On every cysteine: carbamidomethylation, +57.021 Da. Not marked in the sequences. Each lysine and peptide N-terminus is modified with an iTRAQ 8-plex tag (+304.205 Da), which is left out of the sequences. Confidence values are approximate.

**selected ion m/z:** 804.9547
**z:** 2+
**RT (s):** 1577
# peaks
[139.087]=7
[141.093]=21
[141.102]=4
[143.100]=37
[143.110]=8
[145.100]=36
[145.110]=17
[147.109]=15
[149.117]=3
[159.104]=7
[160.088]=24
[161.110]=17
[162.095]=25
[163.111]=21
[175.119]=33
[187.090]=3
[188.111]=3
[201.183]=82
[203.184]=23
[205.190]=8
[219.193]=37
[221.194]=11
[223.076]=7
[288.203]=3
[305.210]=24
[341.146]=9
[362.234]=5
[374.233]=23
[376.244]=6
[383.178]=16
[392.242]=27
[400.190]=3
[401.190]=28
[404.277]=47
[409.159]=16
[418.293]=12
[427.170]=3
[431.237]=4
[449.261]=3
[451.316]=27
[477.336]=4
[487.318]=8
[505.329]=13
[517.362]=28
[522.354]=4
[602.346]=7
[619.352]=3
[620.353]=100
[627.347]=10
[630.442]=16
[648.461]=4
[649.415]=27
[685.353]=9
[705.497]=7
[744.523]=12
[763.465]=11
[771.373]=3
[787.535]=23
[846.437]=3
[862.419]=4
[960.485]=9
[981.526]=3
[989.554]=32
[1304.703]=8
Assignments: 305.210 is tag ion; 341.146 is int PEN; 392.242 is b1; 451.316 is y1; 477.336 is a2; 487.318 is b2-18; 505.329 is b2; 602.346 is b3-18; 620.353 is b3; 649.415 is y3; 763.465 is y4; 846.437 is b5; 960.485 is b6; 989.554 is y6
Proposed sequence: SLDPENPTK
Match probability: 99%
Mods: only the fixed ones
Formula: C56[13C]14H117N17[15N]2O23
Mass error: -2.0 ppm
Bond coverage: 6 of 8
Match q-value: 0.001
From protein: Large ribosomal subunit protein uL22 (RPL17, P18621)
Location: 5-13
Taxon: Homo sapiens
Precursor neutral mass: 1607.895 Da
Termini: one end was not made by the enzyme
Order not shown by the fragments: P4-E5, P7-T8

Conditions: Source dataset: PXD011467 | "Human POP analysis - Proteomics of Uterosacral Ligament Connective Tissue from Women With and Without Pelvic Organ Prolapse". The sample was obtained from Homo sapiens. Experimental condition: material: uterosacral ligament connective tissue. Digestion was done with trypsin. The instrument was Q Exactive.